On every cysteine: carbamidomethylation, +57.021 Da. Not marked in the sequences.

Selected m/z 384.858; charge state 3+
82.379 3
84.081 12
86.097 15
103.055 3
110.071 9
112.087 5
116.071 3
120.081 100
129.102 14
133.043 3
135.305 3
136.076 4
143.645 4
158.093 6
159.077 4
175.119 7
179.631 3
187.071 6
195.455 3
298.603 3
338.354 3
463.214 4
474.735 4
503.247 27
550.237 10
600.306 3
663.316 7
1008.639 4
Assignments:
y(1): 175.119
y(4): 463.214
y(5): 550.237
y(6): 663.316
y(8)++: 474.735
y(9)++: 503.247
y(1)-NH3: 158.093
int(GE-CO): 159.077
int(GE): 187.071
immonium L/I: 86.097
immonium R-NH3: 112.087
immonium F: 120.081
immonium C(cam): 133.043
Match: FGERLSGACR
Certainty: 0.99
Runners-up: none found
Modifications: only the fixed ones
Formula: C47H77N17O15S
Monoisotopic mass: 1151.5506 Da
Intensity explained: 72%
Backbone bonds with an ion: 6 of 9
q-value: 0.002
Precursor neutral mass: 1151.552 Da
Order taken from the database: E3-R4, G7-C9

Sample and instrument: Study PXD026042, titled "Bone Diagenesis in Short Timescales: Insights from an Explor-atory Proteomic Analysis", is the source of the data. The sample material stems from Rattus rattus. Exploratory bottom-up proteomics of rat limb bones to see how post-mortem conditions affect bone protein decay over short forensic timescales. Whole carcasses and excised fleshed limbs were exposed on a plastic surface, and defleshed bones were buried in soil. Samples were retrieved at intervals over 28 weeks, with 0-week controls. Experimental condition: material: limb bone; extract: acid-insoluble guanidine hydrochloride extract. Cleaved with trypsin. The peptides were measured on Q Exactive HF.